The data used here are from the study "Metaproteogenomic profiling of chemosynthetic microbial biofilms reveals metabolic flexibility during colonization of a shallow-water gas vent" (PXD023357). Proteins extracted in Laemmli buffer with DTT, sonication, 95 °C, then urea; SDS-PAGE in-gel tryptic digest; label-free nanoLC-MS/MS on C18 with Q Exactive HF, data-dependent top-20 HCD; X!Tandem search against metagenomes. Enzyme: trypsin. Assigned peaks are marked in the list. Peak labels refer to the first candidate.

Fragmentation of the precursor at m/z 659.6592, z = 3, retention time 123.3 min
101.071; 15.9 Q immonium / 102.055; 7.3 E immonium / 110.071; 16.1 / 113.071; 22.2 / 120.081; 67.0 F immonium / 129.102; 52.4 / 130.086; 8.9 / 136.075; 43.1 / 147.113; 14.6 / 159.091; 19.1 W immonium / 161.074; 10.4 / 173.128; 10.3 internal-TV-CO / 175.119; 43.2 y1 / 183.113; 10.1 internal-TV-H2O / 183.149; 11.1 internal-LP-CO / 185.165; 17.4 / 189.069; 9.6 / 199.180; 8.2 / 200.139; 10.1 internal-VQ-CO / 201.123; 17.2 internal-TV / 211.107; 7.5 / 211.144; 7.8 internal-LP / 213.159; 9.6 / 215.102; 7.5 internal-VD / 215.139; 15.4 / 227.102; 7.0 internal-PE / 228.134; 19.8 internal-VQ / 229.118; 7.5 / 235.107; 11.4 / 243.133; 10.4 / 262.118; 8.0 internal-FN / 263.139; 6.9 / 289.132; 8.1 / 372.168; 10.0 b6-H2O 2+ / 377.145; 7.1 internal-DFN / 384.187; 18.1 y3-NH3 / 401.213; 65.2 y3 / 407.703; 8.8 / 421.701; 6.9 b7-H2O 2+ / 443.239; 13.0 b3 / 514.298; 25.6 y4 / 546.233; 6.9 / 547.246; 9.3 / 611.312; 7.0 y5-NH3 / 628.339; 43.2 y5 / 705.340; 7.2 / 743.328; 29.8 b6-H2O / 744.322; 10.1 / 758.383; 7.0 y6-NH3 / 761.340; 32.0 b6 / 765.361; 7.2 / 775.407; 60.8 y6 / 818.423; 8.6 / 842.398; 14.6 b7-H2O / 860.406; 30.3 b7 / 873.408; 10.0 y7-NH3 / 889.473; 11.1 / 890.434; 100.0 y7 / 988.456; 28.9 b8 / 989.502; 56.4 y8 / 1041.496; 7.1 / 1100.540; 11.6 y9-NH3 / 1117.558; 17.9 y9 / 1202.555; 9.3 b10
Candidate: KWQC(cam)GTVQVDFNLPER
Confidence: secure
Also possible: -
Theoretical neutral mass: 1975.9574 Da | Cleavages seen: 10 of 15 | Observed mass: 1975.956 Da | Residues the ladder does not order: K1-Q3, C4-T6, P14-E15